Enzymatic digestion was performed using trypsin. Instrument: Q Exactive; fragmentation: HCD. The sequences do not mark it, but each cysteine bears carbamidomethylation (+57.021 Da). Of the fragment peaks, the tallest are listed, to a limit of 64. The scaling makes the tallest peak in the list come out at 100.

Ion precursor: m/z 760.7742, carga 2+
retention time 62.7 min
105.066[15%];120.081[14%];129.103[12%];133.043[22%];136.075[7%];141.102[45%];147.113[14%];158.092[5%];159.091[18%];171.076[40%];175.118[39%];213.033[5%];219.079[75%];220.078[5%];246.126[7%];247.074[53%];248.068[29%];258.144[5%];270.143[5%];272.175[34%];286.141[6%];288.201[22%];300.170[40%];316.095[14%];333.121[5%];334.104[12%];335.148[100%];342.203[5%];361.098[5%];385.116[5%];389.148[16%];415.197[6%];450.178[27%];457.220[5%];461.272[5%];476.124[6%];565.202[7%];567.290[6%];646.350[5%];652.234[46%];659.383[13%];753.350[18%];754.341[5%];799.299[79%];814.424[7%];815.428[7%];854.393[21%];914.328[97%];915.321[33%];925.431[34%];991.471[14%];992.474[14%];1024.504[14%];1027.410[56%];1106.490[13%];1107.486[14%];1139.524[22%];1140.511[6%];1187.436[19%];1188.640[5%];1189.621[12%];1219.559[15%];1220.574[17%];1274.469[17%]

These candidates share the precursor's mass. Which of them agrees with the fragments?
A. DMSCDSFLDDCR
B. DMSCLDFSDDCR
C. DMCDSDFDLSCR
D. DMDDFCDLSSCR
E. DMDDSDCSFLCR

B, sequence DMSCLDFSDDCR. How many b and y ions does each candidate match? 9 for A, 12 for B, 4 for C, 4 for D and 4 for E.

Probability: 99%
Identified fragments: 175.118 is y1+ | 335.148 is y2+ | 450.178 is y3+ | 565.202 is y4+ | 652.234 is y5+ | 799.299 is y6+ | 914.328 is y7+ | 1027.410 is y8+ | 1187.436 is y9+ | 1274.469 is y10+ | 247.074 is b2+ | 334.104 is b3+ | 158.092 is y1-NH3+ | 316.095 is b3-H2O+ | 476.124 is b4-H2O+ | 219.079 is a2+ | 248.068 is internal-SC | 389.148 is internal-CLD | 120.081 is imm(F) | 133.043 is imm(C(cam))